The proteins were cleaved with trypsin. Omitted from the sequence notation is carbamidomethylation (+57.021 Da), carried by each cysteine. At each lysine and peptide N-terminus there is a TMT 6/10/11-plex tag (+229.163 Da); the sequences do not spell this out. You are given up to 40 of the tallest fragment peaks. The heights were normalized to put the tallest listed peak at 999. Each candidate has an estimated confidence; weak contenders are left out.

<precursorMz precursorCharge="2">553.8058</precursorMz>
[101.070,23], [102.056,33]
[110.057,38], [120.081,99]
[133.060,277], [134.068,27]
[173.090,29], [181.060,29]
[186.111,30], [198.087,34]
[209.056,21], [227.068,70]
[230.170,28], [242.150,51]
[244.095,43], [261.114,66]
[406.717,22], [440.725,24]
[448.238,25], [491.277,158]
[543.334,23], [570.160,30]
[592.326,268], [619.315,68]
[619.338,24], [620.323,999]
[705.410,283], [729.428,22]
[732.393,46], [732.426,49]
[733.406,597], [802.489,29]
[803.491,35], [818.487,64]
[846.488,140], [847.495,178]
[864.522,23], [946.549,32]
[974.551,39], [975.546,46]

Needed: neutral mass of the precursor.
Multiplying (m/z − 1.00728) by 2 gives a neutral mass of 1105.597 Da.

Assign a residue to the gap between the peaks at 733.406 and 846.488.
The peaks are 113.082 apart, matching leucine or isoleucine (L/I) with residue mass 113.084.

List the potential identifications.
FNEILQN - high

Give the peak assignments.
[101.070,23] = immonium Q, [102.056,33] = immonium E
[110.057,38] = ?, [120.081,99] = immonium F
[133.060,277] = y1, [134.068,27] = ?
[173.090,29] = ?, [181.060,29] = ?
[186.111,30] = ?, [198.087,34] = ?
[209.056,21] = ?, [227.068,70] = ?
[230.170,28] = intact tag, [242.150,51] = internal-LQ
[244.095,43] = y2-NH3, [261.114,66] = y2
[406.717,22] = ?, [440.725,24] = ?
[448.238,25] = ?, [491.277,158] = b2
[543.334,23] = ?, [570.160,30] = ?
[592.326,268] = a3, [619.315,68] = ?
[619.338,24] = ?, [620.323,999] = b3
[705.410,283] = a4, [729.428,22] = ?
[732.393,46] = ?, [732.426,49] = ?
[733.406,597] = b4, [802.489,29] = ?
[803.491,35] = ?, [818.487,64] = ?
[846.488,140] = b5, [847.495,178] = ?
[864.522,23] = ?, [946.549,32] = a6
[974.551,39] = b6, [975.546,46] = b6 isotope